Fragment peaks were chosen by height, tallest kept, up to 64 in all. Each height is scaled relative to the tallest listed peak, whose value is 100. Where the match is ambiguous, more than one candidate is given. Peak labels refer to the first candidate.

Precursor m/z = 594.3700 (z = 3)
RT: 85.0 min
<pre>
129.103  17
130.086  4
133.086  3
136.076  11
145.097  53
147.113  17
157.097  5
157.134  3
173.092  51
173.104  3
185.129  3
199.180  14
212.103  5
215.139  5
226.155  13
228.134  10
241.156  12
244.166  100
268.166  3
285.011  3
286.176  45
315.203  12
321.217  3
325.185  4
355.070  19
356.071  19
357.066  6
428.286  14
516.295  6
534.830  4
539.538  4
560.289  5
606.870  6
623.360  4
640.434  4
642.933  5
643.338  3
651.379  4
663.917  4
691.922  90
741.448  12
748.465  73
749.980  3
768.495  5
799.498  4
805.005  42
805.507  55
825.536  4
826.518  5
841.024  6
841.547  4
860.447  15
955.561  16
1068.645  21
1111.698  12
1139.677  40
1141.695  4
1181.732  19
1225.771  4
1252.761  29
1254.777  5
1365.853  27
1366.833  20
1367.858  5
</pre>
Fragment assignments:
147.113: y1
244.166: y2
315.203: y3
428.286: y4
741.448: y7
606.870: y11++
691.922: y13++
748.465: y14++
805.005: y15++
173.092: b2
286.176: b3
826.518: b8
129.103: y1-H2O
130.086: y1-NH3
226.155: y2-H2O
268.166: b3-H2O
145.097: a2
157.134: int(AL-CO)
185.129: int(AL)
215.139: int(LT)
805.507: y15++ isotope
First choice: TALLGLTRTLALELAPK (prob. 99%)
Formula: C81H145N21O23
Calculated mass: 1780.0822 Da
Intensity explained: 61%
Bond coverage: 10 of 16
Protein match: Dehydrogenase/reductase SDR family member 2, mitochondrial (DHRS2, Q13268)
Protein positions: 190-206
Organism: Homo sapiens
Residues the ladder does not order: T1-A2, G5-L6, T7-R8, T9-L10, A11-E13

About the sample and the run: This sample is of Homo sapiens origin. Conditions of this sample: strain: U2OS; treatment: untreated; time: 0 h; extract: His10-SUMO-2 conjugate purification (denaturing). The enzyme used for digestion was trypsin. Fragmentation: HCD.